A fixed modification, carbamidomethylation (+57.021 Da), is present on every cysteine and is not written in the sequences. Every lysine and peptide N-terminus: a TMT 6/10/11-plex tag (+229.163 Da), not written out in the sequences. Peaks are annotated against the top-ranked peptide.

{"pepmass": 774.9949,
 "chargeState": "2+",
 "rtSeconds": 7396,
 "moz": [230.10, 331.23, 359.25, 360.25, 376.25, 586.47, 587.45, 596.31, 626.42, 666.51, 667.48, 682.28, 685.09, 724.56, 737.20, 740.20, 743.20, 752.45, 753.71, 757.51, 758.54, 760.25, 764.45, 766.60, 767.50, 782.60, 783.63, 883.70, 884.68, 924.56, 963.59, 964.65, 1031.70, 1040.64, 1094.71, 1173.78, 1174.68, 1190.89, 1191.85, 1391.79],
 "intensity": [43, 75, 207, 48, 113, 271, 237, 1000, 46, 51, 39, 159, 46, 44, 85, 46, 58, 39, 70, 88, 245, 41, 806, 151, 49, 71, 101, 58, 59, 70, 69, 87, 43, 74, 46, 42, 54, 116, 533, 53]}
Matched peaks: y1 376.25; y3 586.47; y5 782.60; y6 883.70; y9 1190.89; y9^2 596.31; b1 359.25; b4 666.51; b5 767.50; b7 963.59; a1 331.23; b1 iso1 360.25
Peptide: EPPLTPVPLK
Posterior probability: 98%
Close rivals: -
Molecular formula: C68[13C]8H127N13[15N]2O18
Calculated monoisotopic mass: 1547.9693 Da
Backbone bonds with an ion: 5 of 9
Organism: Homo sapiens
Measured neutral mass: 1547.975 Da
Stretches of unproven order: P2-L4, P6-V7, P8-L9

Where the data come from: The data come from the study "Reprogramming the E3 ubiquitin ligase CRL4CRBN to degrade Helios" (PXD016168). The sample originates from Homo sapiens. Conditions of this sample: run type: fraction series; strain: Jurkat; material: cells; health: T-cell acute lymphoblastic leukemia cell line; time: 4 hours; tmt channels: vehicle (DMSO) x3, ALV1 1 µM, ALV2 1 µM; fraction: 9. Enzyme used for proteolysis: trypsin. Note that the data were acquired on Orbitrap Fusion Lumos with CID fragmentation. Fragment m/z values are accurate only to about 0.5.